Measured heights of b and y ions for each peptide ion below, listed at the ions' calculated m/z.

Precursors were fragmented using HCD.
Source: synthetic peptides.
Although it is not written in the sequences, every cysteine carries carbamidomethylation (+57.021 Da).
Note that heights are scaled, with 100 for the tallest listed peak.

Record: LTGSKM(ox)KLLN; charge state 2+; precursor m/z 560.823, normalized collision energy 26
| 133.061 | 23 | (y1)
| 215.139 | 36 | (b2)
| 246.145 | 27 | (y2)
| 359.193 | 4 | (b4)
| 359.229 | 2 | (y3)
| 381.713 | 2 | (b7(2+))
| 425.247 | 3 | (y7(2+))
| 438.255 | 33 | (b8(2+))
| 453.758 | 52 | (y8(2+))
| 487.287 | 2 | (b5)
| 487.324 | 2 | (y4)
| 494.797 | 100 | (b9(2+))
| 504.281 | 74 | (y9(2+))
| 634.359 | 10 | (y5)
| 762.418 | 14 | (b7)
| 849.486 | 5 | (y7)
| 875.502 | 38 | (b8)
| 906.508 | 39 | (y8)
| 988.586 | 11 | (b9)
| 1007.555 | 6 | (y9)

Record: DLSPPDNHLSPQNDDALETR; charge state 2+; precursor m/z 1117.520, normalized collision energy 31
| 175.119 | 7 | (y1)
| 229.118 | 7 | (b2)
| 276.167 | 18 | (y2)
| 316.150 | 3 | (b3)
| 405.209 | 3 | (y3)
| 589.330 | 27 | (y5)
| 704.357 | 14 | (y6)
| 739.326 | 3 | (b7)
| 748.360 | 5 | (y13(2+))
| 805.382 | 8 | (y14(2+))
| 819.384 | 3 | (y7)
| 862.895 | 2 | (y15(2+))
| 876.385 | 10 | (b8)
| 911.422 | 10 | (y16(2+))
| 933.427 | 6 | (y8)
| 959.948 | 100 | (y17(2+))
| 989.469 | 13 | (b9)
| 1003.464 | 16 | (y18(2+))
| 1060.006 | 5 | (y19(2+))
| 1076.501 | 14 | (b10)
| 1158.539 | 49 | (y10)
| 1245.571 | 42 | (y11)
| 1358.655 | 19 | (y12)
| 1495.714 | 7 | (y13)
| 1530.682 | 2 | (b14)
| 1609.756 | 4 | (y14)
| 1645.709 | 3 | (b15)
| 1821.836 | 5 | (y16)

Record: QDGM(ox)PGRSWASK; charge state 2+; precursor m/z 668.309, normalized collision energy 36
| 147.113 | 36 | (y1)
| 234.145 | 43 | (y2)
| 244.093 | 15 | (b2)
| 301.114 | 24 | (b3)
| 305.182 | 12 | (y3)
| 444.738 | 21 | (y8(2+))
| 448.150 | 3 | (b4)
| 546.766 | 9 | (y10(2+))
| 578.293 | 3 | (y5)
| 595.256 | 10 | (b11(2+))
| 791.416 | 4 | (y7)
| 888.469 | 100 | (y8)
| 1092.526 | 6 | (y10)
| 1207.552 | 6 | (y11)

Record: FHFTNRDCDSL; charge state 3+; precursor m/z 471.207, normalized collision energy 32
| 110.071 | 26 | (immonium H)
| 132.102 | 61 | (y1)
| 219.134 | 10 | (y2)
| 285.135 | 100 | (b2)
| 432.203 | 14 | (b3)
| 459.714 | 9 | (b7(2+))
| 539.730 | 9 | (b8(2+))
| 597.243 | 34 | (b9(2+))
| 640.759 | 11 | (b10(2+))

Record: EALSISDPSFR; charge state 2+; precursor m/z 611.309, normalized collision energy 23
| 175.119 | 1 | (y1)
| 201.087 | 24 | (b2)
| 314.171 | 15 | (b3)
| 322.187 | 1 | (y2)
| 401.203 | 13 | (b4)
| 409.219 | 1 | (y3)
| 411.211 | 3 | (y7(2+))
| 454.727 | 4 | (y8(2+))
| 506.272 | 45 | (y4)
| 511.269 | 16 | (y9(2+))
| 514.287 | 6 | (b5)
| 546.788 | 1 | (y10(2+))
| 601.319 | 2 | (b6)
| 621.299 | 18 | (y5)
| 708.331 | 100 | (y6)
| 716.346 | 4 | (b7)
| 821.415 | 32 | (y7)
| 908.447 | 54 | (y8)
| 1021.531 | 10 | (y9)

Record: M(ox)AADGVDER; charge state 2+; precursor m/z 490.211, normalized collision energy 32
| 175.119 | 26 | (y1)
| 219.080 | 62 | (b2)
| 290.117 | 22 | (b3)
| 304.162 | 100 | (y2)
| 405.144 | 15 | (b4)
| 419.188 | 29 | (y3)
| 575.278 | 73 | (y5)
| 690.305 | 71 | (y6)
| 761.342 | 78 | (y7)
| 832.380 | 32 | (y8)

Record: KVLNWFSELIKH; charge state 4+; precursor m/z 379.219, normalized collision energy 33
| 156.077 | 100 | (y1)
| 199.132 | 2 | (y3(2+))
| 228.171 | 6 | (b2)
| 255.674 | 7 | (y4(2+))
| 284.172 | 25 | (y2)
| 320.195 | 3 | (y5(2+))
| 341.255 | 11 | (b3)
| 363.711 | 42 | (y6(2+))
| 397.256 | 17 | (y3)
| 437.245 | 16 | (y7(2+))
| 455.298 | 5 | (b4)
| 510.340 | 22 | (y4)
| 639.382 | 8 | (y5)
| 641.377 | 3 | (b5)
| 726.414 | 13 | (y6)
| 873.483 | 1 | (y7)

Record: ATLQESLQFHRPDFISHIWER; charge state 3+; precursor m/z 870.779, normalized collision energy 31
| 173.092 | 26 | (b2)
| 175.119 | 31 | (y1)
| 286.176 | 3 | (b3)
| 304.162 | 4 | (y2)
| 370.696 | 1 | (y5(2+))
| 414.235 | 6 | (b4)
| 490.241 | 10 | (y3)
| 543.277 | 5 | (b5)
| 544.288 | 3 | (y8(2+))
| 603.325 | 6 | (y4)
| 630.309 | 1 | (b6)
| 650.328 | 5 | (y10(2+))
| 656.344 | 2 | (b11(2+))
| 728.378 | 31 | (y11(2+))
| 740.384 | 8 | (y5)
| 762.384 | 4 | (b13(2+))
| 796.908 | 28 | (y12(2+))
| 827.416 | 12 | (y6)
| 870.442 | 71 | (y13(2+))
| 871.452 | 58 | (b8)
| 934.471 | 37 | (y14(2+))
| 940.500 | 7 | (y7)
| 991.013 | 30 | (y15(2+))
| 1004.505 | 3 | (b17(2+))
| 1018.520 | 2 | (b9)
| 1034.529 | 92 | (y16(2+))
| 1087.568 | 38 | (y8)
| 1099.051 | 100 | (y17(2+))
| 1154.087 | 10 | (b19(2+))
| 1163.080 | 62 | (y18(2+))
| 1202.595 | 7 | (y9)
| 1219.622 | 27 | (y19(2+))
| 1299.648 | 26 | (y10)

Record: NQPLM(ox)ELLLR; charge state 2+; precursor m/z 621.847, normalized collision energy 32
| 175.119 | 11 | (y1)
| 243.109 | 41 | (b2)
| 288.203 | 8 | (y2)
| 340.162 | 3 | (b3)
| 395.728 | 1 | (y6(2+))
| 401.287 | 9 | (y3)
| 452.270 | 3 | (y7(2+))
| 453.246 | 1 | (b4)
| 500.797 | 64 | (y8(2+))
| 514.371 | 10 | (y4)
| 643.414 | 16 | (y5)
| 790.449 | 25 | (y6)
| 903.533 | 14 | (y7)
| 1000.586 | 100 | (y8)

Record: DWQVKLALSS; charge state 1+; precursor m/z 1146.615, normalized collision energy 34
| 193.082 | 1 | (y2)
| 302.114 | 37 | (b2)
| 430.172 | 100 | (b3)
| 529.241 | 41 | (b4)
| 618.382 | 21 | (y6)
| 657.336 | 4 | (b5)
| 717.451 | 4 | (y7)
| 770.420 | 39 | (b6)
| 841.457 | 29 | (b7)
| 845.509 | 1 | (y8)
| 954.541 | 9 | (b8)
| 1031.588 | 2 | (y9)
| 1041.573 | 3 | (b9)

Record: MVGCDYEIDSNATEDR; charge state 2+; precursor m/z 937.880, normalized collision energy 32
| 175.119 | 51 | (y1)
| 231.116 | 23 | (b2)
| 290.146 | 16 | (y2)
| 520.236 | 27 | (y4)
| 792.348 | 71 | (y7)
| 907.375 | 100 | (y8)
| 1020.459 | 89 | (y9)
| 1149.502 | 74 | (y10)
| 1312.565 | 44 | (y11)
| 1427.592 | 36 | (y12)
| 1644.644 | 48 | (y14)

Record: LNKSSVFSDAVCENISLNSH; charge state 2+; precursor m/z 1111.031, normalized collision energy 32
| 156.077 | 81 | (y1)
| 228.134 | 16 | (b2)
| 243.109 | 78 | (y2)
| 357.152 | 78 | (y3)
| 443.261 | 28 | (b4)
| 470.236 | 16 | (y4)
| 557.268 | 100 | (y5)
| 629.362 | 49 | (b6)
| 776.430 | 17 | (b7)
| 784.395 | 22 | (y7)
| 978.489 | 21 | (b9)
| 997.468 | 27 | (y18(2+))
| 1073.468 | 81 | (y9)
| 1148.595 | 16 | (b11)
| 1172.536 | 22 | (y10)
| 1243.574 | 27 | (y11)
| 1358.600 | 15 | (y12)
| 1445.633 | 23 | (y13)
| 1592.701 | 18 | (y14)

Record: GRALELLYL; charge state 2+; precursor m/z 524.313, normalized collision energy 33
| 132.102 | 37 | (y1)
| 214.130 | 2 | (b2)
| 285.167 | 2 | (b3)
| 295.165 | 79 | (y2)
| 320.692 | 3 | (b6(2+))
| 398.251 | 3 | (b4)
| 527.294 | 33 | (b5)
| 640.378 | 77 | (b6)
| 753.462 | 100 | (b7)
| 916.525 | 8 | (b8)